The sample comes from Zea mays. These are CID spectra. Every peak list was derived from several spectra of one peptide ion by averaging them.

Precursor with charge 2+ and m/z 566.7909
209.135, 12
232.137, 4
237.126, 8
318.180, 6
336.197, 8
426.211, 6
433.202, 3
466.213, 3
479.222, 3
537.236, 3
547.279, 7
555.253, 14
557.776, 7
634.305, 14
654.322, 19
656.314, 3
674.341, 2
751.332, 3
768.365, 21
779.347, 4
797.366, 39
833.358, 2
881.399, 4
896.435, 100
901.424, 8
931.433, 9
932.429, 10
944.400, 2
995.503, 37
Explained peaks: a2 = 209.135, y2 = 232.137, b3 = 336.197, y5 = 547.279, precursor-H2O++ = 557.776, y6 = 634.305, y7-H2O = 779.347, y7 = 797.366, y8 = 896.435, b8 = 901.424, y9 = 995.503
Candidate sequences:
#1 HVVYSSIDGR (confidence 0.99)
Mods: none | Elemental formula: C49H77N15O16 | Calculated mass: 1131.5673 Da | Explained intensity: 67% | Cleavages seen: 6 of 9 | Stretches of unproven order: S6-D8, G9-R10